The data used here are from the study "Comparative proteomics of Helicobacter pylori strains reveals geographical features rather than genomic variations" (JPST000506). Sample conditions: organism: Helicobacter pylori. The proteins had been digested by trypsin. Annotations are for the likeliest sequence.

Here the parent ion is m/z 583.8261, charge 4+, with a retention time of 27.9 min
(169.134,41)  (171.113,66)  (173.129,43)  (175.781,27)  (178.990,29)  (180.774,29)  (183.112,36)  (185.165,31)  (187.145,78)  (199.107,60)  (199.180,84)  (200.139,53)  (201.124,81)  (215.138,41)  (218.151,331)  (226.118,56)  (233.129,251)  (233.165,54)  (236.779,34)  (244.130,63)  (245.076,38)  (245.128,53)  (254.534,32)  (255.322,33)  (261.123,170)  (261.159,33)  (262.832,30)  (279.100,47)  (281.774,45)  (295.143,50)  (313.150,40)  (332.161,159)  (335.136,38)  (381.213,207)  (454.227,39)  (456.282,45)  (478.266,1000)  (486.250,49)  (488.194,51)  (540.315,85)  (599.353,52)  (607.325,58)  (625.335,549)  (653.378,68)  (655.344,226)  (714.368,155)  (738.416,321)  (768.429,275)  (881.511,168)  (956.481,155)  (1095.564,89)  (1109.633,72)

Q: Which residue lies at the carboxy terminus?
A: That is lysine (K).

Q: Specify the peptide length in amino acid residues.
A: Length: 21 residues.

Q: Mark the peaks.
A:
478.266	y4
625.335	y5
218.151	y2
738.416	y6
768.429	b8
233.129	int(PY-CO)
655.344	b7
381.213	y3
261.123	int(PY)
881.511	b9
332.161	int(PYA)
1095.564	y9
540.315	b6
201.124	y2-NH3
1109.633	b11
171.113	int(PT-CO)
244.130	int(DK)
199.107	int(PT)
233.165	int(IF-CO)
200.139	y2-H2O
245.128	int(FP)
295.143	b4-H2O
456.282	int(KVDI)
313.150	b4
245.076	int(DE)
261.159	int(IF)

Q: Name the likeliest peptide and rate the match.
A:
- GGPTKVDILLDKDEIIFPYAK (prob. 0.99)

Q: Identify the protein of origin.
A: SUBUNIT OF 2-OXOGLUTARATE OXIDOREDUCTASE (oorC, Q9ZLN9, Helicobacter pylori), residues 45 to 65.